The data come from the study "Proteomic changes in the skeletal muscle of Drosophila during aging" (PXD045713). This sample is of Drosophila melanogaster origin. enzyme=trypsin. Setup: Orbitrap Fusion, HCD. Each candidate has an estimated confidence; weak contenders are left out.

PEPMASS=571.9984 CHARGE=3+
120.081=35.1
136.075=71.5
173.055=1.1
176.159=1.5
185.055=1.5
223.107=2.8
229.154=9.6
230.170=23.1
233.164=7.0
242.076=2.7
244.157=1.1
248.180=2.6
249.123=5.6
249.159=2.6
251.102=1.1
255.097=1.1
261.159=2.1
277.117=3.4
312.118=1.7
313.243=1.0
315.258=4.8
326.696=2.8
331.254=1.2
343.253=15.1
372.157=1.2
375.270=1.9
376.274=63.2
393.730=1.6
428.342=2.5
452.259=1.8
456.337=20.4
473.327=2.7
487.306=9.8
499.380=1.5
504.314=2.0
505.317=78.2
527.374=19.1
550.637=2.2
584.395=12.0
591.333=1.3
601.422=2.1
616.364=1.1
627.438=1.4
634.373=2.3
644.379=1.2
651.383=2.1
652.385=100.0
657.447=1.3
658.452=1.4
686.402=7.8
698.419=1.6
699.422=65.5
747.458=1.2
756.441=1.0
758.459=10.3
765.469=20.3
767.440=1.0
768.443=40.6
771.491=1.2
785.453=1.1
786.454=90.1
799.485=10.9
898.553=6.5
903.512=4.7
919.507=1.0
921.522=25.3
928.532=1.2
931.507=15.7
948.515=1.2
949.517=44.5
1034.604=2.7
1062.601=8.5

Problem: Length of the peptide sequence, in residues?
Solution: 11 residues in total.

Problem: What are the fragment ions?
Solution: [(120.08, "F immonium"), (136.08, "Y immonium"), (173.06, "int(GD)"), (223.11, "int(SY-CO)"), (230.17, "intact tag"), (233.16, "int(LF-CO)"), (244.16, "y2-H2O++"), (249.12, "int(FE-CO)"), (251.10, "int(SY)"), (261.16, "int(LF)"), (277.12, "int(FE)"), (315.26, "a1"), (326.70, "y3++"), (343.25, "b1"), (376.27, "y1"), (428.34, "a2"), (456.34, "b2"), (487.31, "y2-H2O"), (499.38, "a3"), (505.32, "y2"), (527.37, "b3"), (584.40, "b4"), (634.37, "y3-H2O"), (652.39, "y3"), (699.42, "b5"), (747.46, "y4-H2O"), (758.46, "a6"), (765.47, "y4"), (768.44, "b6-H2O"), (786.45, "b6"), (921.52, "a7"), (928.53, "y5"), (931.51, "b7-H2O"), (949.52, "b7"), (1034.60, "a8"), (1062.60, "b8")]

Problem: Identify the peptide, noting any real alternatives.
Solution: [TMT6plex]-LLAGDSYLFEK[TMT6plex] (99%)

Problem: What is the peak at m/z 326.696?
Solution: The ion at m/z 326.696 is y3++, corresponding to the last 3 residues (FEK), charge 2+.

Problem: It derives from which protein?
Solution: Insulin-degrading enzyme (Ide, P22817), residues 745 to 755.